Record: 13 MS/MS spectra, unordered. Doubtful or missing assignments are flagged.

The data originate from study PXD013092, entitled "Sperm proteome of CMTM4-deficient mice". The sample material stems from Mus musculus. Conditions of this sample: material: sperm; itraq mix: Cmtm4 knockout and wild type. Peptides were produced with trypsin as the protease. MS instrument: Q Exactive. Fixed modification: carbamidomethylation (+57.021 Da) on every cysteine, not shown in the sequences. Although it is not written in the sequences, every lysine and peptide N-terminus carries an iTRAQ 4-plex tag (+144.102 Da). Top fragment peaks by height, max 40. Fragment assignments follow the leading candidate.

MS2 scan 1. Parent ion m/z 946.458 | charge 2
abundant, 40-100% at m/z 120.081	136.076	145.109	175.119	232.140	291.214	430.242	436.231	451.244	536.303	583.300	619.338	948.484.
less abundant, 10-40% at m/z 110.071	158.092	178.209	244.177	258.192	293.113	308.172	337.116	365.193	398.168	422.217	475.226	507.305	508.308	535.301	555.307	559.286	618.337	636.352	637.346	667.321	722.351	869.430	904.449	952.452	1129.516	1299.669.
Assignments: nothing assigned
Peptide: no reliable match
Measured neutral mass: 1890.901 Da

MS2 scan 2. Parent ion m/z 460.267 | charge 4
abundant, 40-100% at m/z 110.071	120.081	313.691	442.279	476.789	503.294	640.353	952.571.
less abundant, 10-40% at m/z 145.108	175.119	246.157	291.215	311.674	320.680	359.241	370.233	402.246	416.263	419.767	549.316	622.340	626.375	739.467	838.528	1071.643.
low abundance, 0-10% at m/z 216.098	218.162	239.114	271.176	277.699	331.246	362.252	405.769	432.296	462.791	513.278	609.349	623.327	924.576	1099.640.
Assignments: nothing assigned
Peptide: no confident match
Measured neutral mass: 1837.039 Da

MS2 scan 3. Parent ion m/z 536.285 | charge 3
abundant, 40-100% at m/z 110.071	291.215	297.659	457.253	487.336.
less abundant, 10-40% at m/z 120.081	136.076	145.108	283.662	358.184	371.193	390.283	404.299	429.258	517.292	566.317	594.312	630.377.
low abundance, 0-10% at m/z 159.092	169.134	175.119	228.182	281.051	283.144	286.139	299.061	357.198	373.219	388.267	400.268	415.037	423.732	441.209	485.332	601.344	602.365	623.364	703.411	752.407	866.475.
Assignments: nothing assigned
Peptide: no confident match
Measured neutral mass: 1605.833 Da

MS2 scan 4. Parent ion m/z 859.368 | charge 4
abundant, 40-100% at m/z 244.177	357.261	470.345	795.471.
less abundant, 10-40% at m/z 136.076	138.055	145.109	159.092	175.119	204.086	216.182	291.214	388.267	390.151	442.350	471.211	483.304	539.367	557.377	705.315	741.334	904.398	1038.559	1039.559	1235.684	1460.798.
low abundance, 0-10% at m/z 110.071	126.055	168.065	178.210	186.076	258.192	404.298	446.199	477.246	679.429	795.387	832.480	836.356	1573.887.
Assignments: nothing assigned
Peptide: no confident match
Measured neutral mass: 3433.443 Da

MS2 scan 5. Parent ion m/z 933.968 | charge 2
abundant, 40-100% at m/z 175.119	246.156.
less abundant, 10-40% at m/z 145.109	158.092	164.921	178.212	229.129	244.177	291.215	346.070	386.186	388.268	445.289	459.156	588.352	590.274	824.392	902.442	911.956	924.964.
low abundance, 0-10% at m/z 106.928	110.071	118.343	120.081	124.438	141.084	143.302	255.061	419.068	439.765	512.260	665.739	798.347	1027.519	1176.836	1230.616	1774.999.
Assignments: nothing assigned
Peptide: no peptide assigned
Measured neutral mass: 1865.921 Da

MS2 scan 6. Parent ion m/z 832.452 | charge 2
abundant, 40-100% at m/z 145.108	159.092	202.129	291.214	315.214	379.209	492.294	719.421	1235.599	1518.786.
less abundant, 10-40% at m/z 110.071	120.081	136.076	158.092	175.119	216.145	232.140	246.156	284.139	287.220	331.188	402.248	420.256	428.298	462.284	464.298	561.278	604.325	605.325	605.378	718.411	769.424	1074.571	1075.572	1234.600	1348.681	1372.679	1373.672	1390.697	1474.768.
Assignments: 175.119 y1; 232.140 b1; 402.248 b3; 158.092 y1-17; 120.081 imm(F); 136.076 imm(Y); 145.108 intact tag
Peptide: SLGPQLYGVFPEGR [doubtful, 30%]
Measured neutral mass: 1662.889 Da

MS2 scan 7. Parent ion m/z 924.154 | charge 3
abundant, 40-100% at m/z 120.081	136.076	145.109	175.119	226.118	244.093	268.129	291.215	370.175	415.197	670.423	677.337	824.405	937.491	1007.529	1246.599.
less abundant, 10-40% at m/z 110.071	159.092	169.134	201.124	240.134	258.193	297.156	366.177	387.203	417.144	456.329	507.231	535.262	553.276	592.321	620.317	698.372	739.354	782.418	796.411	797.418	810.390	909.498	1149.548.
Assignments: nothing assigned
Peptide: unassigned
Measured neutral mass: 2769.440 Da

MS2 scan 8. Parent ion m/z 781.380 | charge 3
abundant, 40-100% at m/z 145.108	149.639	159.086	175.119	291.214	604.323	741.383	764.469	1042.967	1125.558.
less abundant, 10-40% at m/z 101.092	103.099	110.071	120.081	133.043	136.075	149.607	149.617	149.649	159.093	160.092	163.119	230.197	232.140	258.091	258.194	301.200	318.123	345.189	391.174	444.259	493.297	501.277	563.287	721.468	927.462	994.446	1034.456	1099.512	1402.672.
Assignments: nothing assigned
Peptide: no reliable match
Measured neutral mass: 2341.118 Da

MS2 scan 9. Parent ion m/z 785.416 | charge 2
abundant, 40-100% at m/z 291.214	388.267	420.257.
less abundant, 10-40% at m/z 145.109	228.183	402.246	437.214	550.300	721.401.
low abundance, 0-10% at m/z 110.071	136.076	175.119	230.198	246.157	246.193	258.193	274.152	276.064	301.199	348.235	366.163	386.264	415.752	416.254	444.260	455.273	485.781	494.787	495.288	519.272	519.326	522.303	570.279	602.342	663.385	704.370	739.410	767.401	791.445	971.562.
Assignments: nothing assigned
Peptide: not identified
Measured neutral mass: 1568.817 Da

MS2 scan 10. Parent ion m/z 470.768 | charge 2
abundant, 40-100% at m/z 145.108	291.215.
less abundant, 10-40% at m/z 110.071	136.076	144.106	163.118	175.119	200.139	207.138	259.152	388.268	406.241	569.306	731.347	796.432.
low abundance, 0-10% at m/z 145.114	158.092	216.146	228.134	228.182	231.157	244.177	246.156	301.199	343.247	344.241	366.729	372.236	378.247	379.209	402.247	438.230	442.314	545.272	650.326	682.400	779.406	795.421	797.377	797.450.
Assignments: nothing assigned
Peptide: no reliable match
Measured neutral mass: 939.521 Da

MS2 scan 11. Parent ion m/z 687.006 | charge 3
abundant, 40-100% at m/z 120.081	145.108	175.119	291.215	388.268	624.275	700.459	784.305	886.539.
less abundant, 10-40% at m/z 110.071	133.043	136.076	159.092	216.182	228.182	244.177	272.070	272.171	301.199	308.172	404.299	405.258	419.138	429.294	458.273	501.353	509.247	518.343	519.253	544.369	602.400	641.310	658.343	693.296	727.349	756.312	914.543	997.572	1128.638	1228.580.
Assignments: nothing assigned
Peptide: unknown
Measured neutral mass: 2057.996 Da

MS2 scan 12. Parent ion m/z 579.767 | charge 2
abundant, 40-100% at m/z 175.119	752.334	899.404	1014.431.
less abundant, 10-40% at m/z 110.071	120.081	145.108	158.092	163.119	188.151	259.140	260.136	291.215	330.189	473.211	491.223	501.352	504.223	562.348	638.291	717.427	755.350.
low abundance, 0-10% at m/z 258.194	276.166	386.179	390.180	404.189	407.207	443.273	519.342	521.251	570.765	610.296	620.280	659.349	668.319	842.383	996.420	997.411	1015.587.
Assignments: nothing assigned
Peptide: none found
Measured neutral mass: 1157.519 Da

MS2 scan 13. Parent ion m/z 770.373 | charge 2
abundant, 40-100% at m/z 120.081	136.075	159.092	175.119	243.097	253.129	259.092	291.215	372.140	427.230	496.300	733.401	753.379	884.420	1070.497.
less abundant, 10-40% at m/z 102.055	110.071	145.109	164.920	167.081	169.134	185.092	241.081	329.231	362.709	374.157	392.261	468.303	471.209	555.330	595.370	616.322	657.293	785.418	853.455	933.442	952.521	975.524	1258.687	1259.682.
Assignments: nothing assigned
Peptide: unknown
Measured neutral mass: 1538.731 Da